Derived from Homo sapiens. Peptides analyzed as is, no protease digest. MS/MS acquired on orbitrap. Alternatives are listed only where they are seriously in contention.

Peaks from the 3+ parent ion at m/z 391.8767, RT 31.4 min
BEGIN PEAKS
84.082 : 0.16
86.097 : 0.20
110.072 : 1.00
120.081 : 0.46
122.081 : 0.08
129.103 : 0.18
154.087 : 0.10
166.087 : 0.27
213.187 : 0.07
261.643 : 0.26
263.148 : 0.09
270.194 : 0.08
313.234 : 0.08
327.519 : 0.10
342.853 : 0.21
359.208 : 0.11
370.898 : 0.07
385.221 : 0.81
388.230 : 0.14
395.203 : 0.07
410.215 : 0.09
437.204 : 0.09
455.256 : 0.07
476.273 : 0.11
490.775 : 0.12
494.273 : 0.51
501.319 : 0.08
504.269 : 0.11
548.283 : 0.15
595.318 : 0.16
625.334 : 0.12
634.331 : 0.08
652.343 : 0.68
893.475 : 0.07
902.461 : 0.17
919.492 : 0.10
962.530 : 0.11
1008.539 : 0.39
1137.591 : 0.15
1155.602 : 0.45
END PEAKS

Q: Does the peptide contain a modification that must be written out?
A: No reportable modification.

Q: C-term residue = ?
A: It is phenylalanine (F).

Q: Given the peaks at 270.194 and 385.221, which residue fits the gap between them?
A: The distance between the peaks is 115.027, which fits the residue mass of aspartate (D), 115.027.

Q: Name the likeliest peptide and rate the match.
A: RLDHGTRTAF, almost certain

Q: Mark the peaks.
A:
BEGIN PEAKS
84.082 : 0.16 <unknown>
86.097 : 0.20 <imm(L/I)>
110.072 : 1.00 <imm(H)>
120.081 : 0.46 <imm(F)>
122.081 : 0.08 <unknown>
129.103 : 0.18 <unknown>
154.087 : 0.10 <unknown>
166.087 : 0.27 <y1>
213.187 : 0.07 <unknown>
261.643 : 0.26 <b4 2+>
263.148 : 0.09 <unknown>
270.194 : 0.08 <b2>
313.234 : 0.08 <unknown>
327.519 : 0.10 <unknown>
342.853 : 0.21 <unknown>
359.208 : 0.11 <internal TRT>
370.898 : 0.07 <unknown>
385.221 : 0.81 <b3>
388.230 : 0.14 <unknown>
395.203 : 0.07 <y7 2+>
410.215 : 0.09 <b7-NH3 2+>
437.204 : 0.09 <unknown>
455.256 : 0.07 <unknown>
476.273 : 0.11 <unknown>
490.775 : 0.12 <unknown>
494.273 : 0.51 <y4>
501.319 : 0.08 <unknown>
504.269 : 0.11 <b4-H2O>
548.283 : 0.15 <unknown>
595.318 : 0.16 <y5>
625.334 : 0.12 <unknown>
634.331 : 0.08 <y6-H2O>
652.343 : 0.68 <y6>
893.475 : 0.07 <unknown>
902.461 : 0.17 <unknown>
919.492 : 0.10 <b8-H2O>
962.530 : 0.11 <unknown>
1008.539 : 0.39 <b9>
1137.591 : 0.15 <unknown>
1155.602 : 0.45 <unknown>
END PEAKS

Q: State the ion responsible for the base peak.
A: The m/z 110.072 peak is imm(H), meaning the immonium ion of histidine.

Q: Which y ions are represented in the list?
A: y1, y4, y5, y6 and y7.